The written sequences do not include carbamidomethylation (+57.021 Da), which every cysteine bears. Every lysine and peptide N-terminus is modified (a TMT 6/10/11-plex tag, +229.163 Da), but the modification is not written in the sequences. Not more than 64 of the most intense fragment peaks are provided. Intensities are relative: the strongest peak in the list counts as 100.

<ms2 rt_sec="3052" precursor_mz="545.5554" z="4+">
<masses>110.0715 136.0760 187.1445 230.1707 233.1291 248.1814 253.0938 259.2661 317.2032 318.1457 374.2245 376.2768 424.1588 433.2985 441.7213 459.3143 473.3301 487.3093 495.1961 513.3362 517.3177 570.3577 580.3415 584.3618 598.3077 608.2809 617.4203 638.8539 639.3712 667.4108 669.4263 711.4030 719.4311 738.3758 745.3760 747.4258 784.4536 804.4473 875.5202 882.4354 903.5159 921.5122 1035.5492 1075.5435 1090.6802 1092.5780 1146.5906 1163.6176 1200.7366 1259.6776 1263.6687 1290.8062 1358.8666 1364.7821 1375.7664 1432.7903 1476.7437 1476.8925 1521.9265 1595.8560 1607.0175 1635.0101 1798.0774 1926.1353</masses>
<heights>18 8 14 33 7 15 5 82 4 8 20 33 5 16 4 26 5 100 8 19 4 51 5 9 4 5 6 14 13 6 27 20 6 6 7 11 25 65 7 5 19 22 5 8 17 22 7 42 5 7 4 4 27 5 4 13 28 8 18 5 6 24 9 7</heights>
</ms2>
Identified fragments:
376.2768 → y1
513.3362 → y2
570.3577 → y3
669.4263 → y4
784.4536 → y5
921.5122 → y6
1035.5492 → y7
1092.5780 → y8
1163.6176 → y9
638.8539 → y10++
1375.7664 → y11
1432.7903 → y12
1595.8560 → y13
317.2032 → b1
374.2245 → b2
487.3093 → b3
584.3618 → b4
747.4258 → b5
804.4473 → b6
903.5159 → b7
1075.5435 → y8-NH3
1146.5906 → y9-NH3
1259.6776 → y10-NH3
459.3143 → a3
719.4311 → a5
875.5202 → a7
253.0938 → int(HD)
318.1457 → int(PYG)
424.1588 → int(GNHD)
110.0715 → immonium H
136.0760 → immonium Y
230.1707 → cleaved tag
Ranked matches:
* SGIPYGVLAGNHDVGHK, 99%
Mods: only the fixed ones
Precursor error: -1.2 ppm
Explained intensity: 62%
From protein: Uncharacterized protein YvnB (yvnB, O34986)
Location: 987-1003
Taxon: Bacillus subtilis
Residues whose order the peaks leave open: none

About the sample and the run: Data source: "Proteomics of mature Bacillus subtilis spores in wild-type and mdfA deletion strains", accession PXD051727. Sample organism: Bacillus subtilis PY79. Conditions of this sample: strain: PY79; material: mature spores; extract: high pH reversed-phase peptide fraction; fraction: 5. The peptides result from digestion with trypsin. The mass spectrometer was Orbitrap Fusion.